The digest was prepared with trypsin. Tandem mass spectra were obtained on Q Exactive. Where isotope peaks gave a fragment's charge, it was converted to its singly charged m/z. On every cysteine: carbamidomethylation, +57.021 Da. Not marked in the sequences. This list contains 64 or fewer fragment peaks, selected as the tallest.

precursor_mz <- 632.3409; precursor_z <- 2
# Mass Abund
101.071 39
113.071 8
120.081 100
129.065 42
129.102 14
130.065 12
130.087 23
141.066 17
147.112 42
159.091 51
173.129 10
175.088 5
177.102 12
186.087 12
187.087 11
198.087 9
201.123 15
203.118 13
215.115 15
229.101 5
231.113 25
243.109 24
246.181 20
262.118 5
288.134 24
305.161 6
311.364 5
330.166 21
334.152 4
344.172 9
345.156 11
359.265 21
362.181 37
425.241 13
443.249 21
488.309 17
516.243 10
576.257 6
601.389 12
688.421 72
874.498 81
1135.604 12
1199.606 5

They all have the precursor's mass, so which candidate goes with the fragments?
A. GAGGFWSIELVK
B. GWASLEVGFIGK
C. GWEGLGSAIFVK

Result: A, GAGGFWSIELVK. Matched b and y ions: 12 for A, 1 for B and 2 for C.

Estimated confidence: 0.99
Identified fragments:
  101.071 a2
  120.081 imm F
  129.065 b2
  129.102 y1-H2O
  130.087 y1-NH3
  147.112 y1
  159.091 imm W
  173.129 internal-SI-CO
  186.087 b3
  201.123 internal-SI
  215.115 a4
  243.109 b4
  246.181 y2
  262.118 internal-GGF
  330.166 internal-SIE
  334.152 internal-FW
  359.265 y3
  443.249 internal-SIEL
  488.309 y4
  516.243 internal-WSIE
  576.257 b6
  601.389 y5
  688.421 y6
  874.498 y7
  1135.604 y10